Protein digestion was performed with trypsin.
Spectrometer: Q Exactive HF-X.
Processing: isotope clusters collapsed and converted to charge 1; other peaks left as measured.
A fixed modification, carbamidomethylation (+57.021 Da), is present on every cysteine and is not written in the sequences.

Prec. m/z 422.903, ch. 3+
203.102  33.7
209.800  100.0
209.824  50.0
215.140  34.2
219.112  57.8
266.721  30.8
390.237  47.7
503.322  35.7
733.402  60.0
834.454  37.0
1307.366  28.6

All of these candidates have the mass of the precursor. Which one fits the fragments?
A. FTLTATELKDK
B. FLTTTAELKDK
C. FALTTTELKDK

FALTTTELKDK (C). Matched b and y ion counts: 3 for A, 2 for B and 5 for C.

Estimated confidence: almost certain, 99%
Peak assignments: [(203.10, "int TT"), (215.14, "int LT"), (219.11, "b2"), (390.24, "y3"), (503.32, "y4"), (733.40, "y6"), (834.45, "y7")]